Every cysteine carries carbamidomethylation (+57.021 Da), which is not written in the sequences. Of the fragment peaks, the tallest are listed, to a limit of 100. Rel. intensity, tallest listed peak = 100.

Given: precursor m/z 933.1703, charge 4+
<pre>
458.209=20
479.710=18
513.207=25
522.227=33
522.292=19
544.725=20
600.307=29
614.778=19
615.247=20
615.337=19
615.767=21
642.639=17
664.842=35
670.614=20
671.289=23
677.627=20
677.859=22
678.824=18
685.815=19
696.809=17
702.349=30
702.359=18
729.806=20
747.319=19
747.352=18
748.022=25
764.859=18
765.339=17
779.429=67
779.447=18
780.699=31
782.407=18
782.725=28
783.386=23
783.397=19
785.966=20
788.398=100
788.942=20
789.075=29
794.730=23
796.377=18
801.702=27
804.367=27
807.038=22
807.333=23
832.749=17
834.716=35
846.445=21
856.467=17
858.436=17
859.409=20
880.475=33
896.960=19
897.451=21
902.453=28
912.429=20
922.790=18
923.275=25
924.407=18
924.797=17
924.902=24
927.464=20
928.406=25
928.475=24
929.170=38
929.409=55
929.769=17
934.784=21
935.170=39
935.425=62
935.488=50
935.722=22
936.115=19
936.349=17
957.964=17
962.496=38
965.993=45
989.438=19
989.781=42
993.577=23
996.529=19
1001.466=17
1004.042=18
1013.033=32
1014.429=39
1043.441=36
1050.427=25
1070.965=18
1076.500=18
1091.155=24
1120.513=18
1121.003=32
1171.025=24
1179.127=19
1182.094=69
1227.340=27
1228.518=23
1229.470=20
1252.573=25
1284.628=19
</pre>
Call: not identified

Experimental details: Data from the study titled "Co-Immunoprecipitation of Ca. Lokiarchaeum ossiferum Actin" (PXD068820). organism=Candidatus Lokiarchaeum ossiferum. Conditions of this sample: material: formaldehyde-crosslinked cell lysate; treatment: anti-Lokiactin antibody pull-down; extract: immunoprecipitation, on-bead digest. The protease used was trypsin. Analysis was carried out on timsTOF HT.